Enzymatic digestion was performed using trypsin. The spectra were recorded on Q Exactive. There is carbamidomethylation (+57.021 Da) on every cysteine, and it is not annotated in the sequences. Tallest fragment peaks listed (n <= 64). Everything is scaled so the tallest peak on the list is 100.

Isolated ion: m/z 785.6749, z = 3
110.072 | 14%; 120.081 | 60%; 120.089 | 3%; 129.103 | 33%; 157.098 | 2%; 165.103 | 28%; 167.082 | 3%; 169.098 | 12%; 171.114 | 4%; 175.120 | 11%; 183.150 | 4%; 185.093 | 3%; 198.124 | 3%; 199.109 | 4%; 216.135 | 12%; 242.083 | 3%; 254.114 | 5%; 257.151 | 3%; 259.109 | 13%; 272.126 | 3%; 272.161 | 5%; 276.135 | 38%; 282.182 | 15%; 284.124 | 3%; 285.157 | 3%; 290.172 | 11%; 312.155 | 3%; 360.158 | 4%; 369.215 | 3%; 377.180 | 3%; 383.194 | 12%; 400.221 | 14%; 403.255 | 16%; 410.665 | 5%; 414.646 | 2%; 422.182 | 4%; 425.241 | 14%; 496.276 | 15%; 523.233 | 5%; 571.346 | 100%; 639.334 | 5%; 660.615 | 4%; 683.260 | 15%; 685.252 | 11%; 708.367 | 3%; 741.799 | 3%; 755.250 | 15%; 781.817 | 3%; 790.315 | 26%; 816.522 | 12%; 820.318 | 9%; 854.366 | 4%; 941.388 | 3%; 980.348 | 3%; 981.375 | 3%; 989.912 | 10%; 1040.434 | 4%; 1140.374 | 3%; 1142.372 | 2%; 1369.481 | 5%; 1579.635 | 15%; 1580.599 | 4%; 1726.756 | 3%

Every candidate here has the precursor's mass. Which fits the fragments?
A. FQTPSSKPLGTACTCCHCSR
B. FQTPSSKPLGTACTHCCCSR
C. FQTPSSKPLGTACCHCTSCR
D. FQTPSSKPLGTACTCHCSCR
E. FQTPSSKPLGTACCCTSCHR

The answer is C. Counting the matched b and y ions gives 15 for A, 15 for B, 19 for C, 15 for D and 16 for E.

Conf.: 99%
Fragment matches: 110.072 immonium H, 120.081 immonium F, 157.098 int(PS-CO), 167.082 int(PS-H2O), 171.114 int(LG), 175.120 y1, 185.093 int(PS), 198.124 int(SK-H2O), 199.109 int(TP), 216.135 int(SK), 254.114 int(PSS-H2O), 259.109 b2-NH3, 272.126 int(PSS), 272.161 int(LGT), 276.135 b2, 360.158 b3-NH3, 369.215 int(PLGT), 377.180 b3, 400.221 int(PSSK), 410.665 y6^2, 422.182 y3, 523.233 y4, 683.260 y5, 685.252 y11^2, 741.799 y12^2, 781.817 y13-NH3^2, 790.315 y13^2, 820.318 y6, 854.366 y14^2, 941.388 y16^2, 980.348 y7, 989.912 y17^2, 1040.434 y18^2, 1140.374 y8, 1369.481 y11, 1579.635 y13